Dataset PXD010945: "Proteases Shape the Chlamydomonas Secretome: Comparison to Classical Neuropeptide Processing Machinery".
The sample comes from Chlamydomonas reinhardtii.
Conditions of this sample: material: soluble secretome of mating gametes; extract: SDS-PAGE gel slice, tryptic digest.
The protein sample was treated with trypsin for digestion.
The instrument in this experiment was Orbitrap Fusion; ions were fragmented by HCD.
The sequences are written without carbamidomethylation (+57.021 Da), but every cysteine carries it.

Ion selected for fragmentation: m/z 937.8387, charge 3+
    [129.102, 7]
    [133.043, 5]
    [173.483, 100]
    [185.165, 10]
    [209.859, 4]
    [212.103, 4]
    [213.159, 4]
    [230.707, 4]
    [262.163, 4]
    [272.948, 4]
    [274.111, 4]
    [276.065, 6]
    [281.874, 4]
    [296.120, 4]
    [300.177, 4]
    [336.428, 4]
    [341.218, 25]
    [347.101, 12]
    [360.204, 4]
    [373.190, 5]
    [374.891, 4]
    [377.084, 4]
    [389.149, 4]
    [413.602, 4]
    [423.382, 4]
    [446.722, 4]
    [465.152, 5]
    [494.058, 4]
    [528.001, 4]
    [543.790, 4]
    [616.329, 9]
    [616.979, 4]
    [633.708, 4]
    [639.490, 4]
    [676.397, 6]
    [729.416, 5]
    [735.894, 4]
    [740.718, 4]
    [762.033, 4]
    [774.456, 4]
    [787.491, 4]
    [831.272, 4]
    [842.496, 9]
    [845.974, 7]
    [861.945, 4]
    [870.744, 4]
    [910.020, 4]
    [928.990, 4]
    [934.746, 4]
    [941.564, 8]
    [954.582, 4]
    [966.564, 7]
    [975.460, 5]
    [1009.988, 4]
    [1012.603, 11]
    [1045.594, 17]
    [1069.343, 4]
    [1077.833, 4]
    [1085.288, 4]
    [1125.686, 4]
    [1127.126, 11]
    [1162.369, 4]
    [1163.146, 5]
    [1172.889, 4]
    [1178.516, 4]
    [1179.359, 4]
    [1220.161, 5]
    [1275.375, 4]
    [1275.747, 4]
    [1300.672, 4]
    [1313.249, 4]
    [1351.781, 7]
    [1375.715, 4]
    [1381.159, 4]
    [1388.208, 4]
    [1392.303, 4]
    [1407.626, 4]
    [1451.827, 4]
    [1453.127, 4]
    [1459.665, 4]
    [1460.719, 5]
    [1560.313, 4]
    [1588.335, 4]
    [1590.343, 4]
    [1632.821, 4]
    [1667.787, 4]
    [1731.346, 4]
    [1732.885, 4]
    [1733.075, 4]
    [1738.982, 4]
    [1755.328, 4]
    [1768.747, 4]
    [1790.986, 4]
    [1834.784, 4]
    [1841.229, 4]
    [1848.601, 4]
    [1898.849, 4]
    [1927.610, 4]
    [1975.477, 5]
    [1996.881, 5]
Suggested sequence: VLCDAYGTLKPNQPEIAVLLSTSPPK, 0.99
Elemental formula: C126H207N31O39S | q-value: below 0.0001 | Protein match: Uncharacterized protein (CHLRE_07g347150v5, A0A2K3DL15) | Order not fixed by the main ion series: V1-L2, D4-A5, G7-T8, P11-Q13, P14-E15, S21-S23, P24-K26
Assigned peaks:
mz,ion
341.218,y3
616.329,y6
729.416,y7
842.496,y8
941.564,y9
1012.603,y10
1125.686,y11
1351.781,y13
676.397,y13²⁺
845.974,y16²⁺
910.020,y17²⁺
966.564,y18²⁺
1045.594,y20²⁺
1127.126,y21²⁺
1220.161,y23²⁺
213.159,b2
373.190,b3
1460.719,b13
129.102,y1-H2O
975.460,b9-H2O
185.165,a2
347.101,CDA internal
389.149,LCD internal
133.043,imm C(cam)